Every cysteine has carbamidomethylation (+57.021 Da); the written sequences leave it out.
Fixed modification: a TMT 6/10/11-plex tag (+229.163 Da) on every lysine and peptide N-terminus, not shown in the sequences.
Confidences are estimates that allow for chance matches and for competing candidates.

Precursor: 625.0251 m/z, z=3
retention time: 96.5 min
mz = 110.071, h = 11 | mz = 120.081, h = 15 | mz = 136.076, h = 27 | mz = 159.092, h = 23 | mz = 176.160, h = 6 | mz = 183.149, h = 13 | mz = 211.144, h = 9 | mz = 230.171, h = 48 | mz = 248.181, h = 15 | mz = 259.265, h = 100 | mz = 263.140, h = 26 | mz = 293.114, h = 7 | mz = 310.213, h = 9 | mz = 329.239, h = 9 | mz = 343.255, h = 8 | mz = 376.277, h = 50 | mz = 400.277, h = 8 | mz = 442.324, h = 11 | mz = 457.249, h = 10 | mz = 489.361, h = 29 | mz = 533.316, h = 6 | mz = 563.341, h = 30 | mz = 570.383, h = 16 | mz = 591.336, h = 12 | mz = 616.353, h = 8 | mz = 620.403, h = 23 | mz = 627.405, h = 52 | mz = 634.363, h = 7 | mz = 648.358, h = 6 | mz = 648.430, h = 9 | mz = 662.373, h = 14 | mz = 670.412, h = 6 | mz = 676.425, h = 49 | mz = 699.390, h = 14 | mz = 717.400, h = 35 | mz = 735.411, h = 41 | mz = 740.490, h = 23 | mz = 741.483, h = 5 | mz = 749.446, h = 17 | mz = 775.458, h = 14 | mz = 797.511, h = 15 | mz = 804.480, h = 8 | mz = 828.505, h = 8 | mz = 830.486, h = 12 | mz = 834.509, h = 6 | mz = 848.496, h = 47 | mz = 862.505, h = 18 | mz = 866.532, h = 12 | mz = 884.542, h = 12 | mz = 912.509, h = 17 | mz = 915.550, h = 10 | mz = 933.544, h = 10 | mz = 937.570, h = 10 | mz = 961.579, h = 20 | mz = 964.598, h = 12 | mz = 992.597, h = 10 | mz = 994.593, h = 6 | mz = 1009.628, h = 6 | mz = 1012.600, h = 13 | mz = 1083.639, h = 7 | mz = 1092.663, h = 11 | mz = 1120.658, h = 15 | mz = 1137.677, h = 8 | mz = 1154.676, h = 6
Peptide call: TTTTTLIYEMLK, very likely
Molecular formula: C79[13C]8H147N15[15N]2O25S; Backbone bonds with an ion: 9 of 11; Neutral mass: 1872.053 Da
Labelled peaks: 376.277 y1 | 489.361 y2 | 620.403 y3 | 749.446 y4 | 912.509 y5 | 533.316 b3 | 634.363 b4 | 735.411 b5 | 848.496 b6 | 961.579 b7 | 1120.658 y7-H2O | 662.373 y9-NH3++ | 616.353 b4-H2O | 717.400 b5-H2O | 830.486 b6-H2O | 136.076 imm(Y) | 230.171 whole tag

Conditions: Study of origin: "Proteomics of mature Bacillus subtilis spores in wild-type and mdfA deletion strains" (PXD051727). Species of origin: Bacillus subtilis PY79. Digestion of the proteins employed trypsin. Spectra were acquired on Orbitrap Fusion.